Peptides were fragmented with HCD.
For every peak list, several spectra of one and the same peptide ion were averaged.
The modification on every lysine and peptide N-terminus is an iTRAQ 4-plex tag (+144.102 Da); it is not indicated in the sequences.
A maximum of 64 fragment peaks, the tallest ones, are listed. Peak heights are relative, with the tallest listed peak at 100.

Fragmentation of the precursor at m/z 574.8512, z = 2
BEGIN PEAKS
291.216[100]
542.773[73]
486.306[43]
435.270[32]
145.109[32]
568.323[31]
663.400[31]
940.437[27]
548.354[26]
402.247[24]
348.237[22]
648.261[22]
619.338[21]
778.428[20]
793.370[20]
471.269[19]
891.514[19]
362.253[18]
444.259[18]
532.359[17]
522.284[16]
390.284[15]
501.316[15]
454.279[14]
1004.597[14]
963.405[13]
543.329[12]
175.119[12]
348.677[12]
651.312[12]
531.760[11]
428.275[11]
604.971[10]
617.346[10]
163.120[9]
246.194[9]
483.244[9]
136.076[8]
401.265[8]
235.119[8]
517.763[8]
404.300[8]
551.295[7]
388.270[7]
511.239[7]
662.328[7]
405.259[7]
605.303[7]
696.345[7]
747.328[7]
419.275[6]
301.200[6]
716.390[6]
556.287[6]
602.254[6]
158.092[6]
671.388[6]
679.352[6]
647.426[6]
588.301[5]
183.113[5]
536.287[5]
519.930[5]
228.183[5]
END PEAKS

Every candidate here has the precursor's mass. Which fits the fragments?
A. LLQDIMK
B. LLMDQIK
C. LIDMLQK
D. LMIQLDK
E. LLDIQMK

Choice C, LIDMLQK.

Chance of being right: 0.99
Peak annotations: 291.216: y_1+, 486.306: b_3+, 145.109: cleaved tag, 663.400: y_4+, 402.247: y_2-NH3+, 778.428: y_5+, 891.514: y_6+, 532.359: y_3+, 617.346: b_4+, 401.265: y_2-H2O+, 419.275: y_2+